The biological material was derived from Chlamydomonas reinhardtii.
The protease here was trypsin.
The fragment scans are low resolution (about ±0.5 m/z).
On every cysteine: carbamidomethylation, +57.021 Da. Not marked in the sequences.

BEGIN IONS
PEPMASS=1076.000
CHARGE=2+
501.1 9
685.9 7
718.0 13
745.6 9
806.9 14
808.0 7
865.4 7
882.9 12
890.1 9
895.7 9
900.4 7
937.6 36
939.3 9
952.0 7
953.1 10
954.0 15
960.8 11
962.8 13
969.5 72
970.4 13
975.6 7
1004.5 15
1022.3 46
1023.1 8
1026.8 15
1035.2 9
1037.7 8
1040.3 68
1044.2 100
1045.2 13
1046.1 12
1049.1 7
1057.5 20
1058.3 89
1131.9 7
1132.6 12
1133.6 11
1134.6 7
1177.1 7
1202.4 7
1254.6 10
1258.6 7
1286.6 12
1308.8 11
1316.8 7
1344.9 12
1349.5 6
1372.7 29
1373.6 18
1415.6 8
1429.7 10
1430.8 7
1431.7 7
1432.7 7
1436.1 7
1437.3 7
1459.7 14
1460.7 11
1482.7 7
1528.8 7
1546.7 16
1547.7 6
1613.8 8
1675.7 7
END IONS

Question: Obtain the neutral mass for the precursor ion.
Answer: 2149.985 Da, calculated as (m/z − 1.00728) × 2.

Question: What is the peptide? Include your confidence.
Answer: VNPYMSSPCHIELM[+15.9949]ISEK
P(correct): 0.99

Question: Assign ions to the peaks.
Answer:
| m/z | ion |
|---|---|
| 969.5 | y16 2+ |
| 1372.7 | y11 |
| 1373.6 | y11 iso1 |
| 1546.7 | y13 |
| 1026.8 | y17 2+ |
| 1459.7 | y12 |
| 1286.6 | b11 |
| 1460.7 | y12 iso1 |
| 1415.6 | b12 |
| 865.4 | y7 |
| 1675.7 | b14 |
| 1547.7 | y13 iso1 |

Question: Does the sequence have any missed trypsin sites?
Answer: None were missed.

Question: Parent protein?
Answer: Uncharacterized protein (CHLRE_13g568900v5, A8HS59), residues 138 to 155.